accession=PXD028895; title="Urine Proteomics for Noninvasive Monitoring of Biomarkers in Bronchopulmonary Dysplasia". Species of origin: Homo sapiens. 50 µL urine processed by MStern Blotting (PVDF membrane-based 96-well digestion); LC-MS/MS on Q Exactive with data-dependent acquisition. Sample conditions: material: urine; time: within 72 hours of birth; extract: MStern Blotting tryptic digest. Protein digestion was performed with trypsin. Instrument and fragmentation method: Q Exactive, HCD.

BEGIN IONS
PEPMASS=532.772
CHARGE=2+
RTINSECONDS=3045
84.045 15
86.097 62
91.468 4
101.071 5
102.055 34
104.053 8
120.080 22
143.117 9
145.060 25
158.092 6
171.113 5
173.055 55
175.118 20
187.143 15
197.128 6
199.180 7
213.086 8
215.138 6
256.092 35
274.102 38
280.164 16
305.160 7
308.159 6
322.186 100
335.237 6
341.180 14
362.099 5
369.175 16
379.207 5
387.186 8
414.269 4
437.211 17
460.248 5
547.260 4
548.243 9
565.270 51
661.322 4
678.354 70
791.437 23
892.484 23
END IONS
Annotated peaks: 175.118: y1 +R | 322.186: y2 +F | 437.211: y3 +D | 565.270: y4 +Q | 678.354: y5 +L | 791.437: y6 +L | 892.484: y7 +T | 173.055: b1 +(+43.01)-E | 274.102: b2 +T | 387.186: b3 +L | 158.092: y1-NH3 | 305.160: y2-NH3 | 547.260: y4-H2O | 548.243: y4-NH3 | 661.322: y5-NH3 | 256.092: b2-H2O | 369.175: b3-H2O | 145.060: a1 | 187.143: internal TL-CO | 197.128: internal TL-H2O | 215.138: internal TL | 84.045: imm(E-H2O) | 86.097: imm(L/I) | 101.071: imm(Q) | 102.055: imm(E) | 120.080: imm(F)
Likeliest peptide: (+43.01)-ETLLQDFR
ID confidence: very likely, 90%
PTMs: carbamylation on the N-terminus
Molecular formula: C46H73N13O16
Share of listed intensity explained: 87%
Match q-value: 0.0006
Protein match: Protein AMBP (AMBP, P02760)
Neutral mass: 1063.529 Da
Order taken from the database: none